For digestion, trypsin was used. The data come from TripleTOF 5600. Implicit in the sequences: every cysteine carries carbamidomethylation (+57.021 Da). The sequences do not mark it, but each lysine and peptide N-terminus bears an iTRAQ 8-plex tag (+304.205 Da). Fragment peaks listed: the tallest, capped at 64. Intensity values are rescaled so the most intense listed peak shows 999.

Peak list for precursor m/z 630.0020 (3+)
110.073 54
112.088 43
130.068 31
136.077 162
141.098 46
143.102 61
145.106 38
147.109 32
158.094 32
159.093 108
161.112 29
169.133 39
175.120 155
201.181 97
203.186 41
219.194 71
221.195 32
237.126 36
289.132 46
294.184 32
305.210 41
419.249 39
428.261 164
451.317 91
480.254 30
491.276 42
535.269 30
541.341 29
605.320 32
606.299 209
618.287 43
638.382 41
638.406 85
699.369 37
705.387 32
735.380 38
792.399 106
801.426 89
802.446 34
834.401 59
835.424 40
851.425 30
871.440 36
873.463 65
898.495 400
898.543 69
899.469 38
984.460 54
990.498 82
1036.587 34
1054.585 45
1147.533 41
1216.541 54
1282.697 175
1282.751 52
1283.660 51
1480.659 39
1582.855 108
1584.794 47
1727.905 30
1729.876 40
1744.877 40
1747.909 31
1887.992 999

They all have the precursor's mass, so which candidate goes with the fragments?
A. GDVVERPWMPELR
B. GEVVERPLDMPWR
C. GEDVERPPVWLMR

Candidate C: GEDVERPPVWLMR. Number of matched b and y ions: 1 for A, 3 for B and 13 for C.

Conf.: confident
Explained peaks:
| m/z | ion |
|---|---|
| 112.088 | immonium R-NH3 |
| 158.094 | y1-NH3 |
| 159.093 | immonium W |
| 175.120 | y1 |
| 289.132 | y2-NH3 |
| 305.210 | whole tag |
| 419.249 | y3 |
| 480.254 | internal ERPP |
| 491.276 | b2 |
| 605.320 | y4 |
| 606.299 | b3 |
| 699.369 | y11++ |
| 735.380 | b10++ |
| 834.401 | b5 |
| 898.495 | y7 |
| 990.498 | b6 |
| 1054.585 | y8 |
| 1282.697 | y10 |
| 1582.855 | b11 |
| 1887.992 | precursor |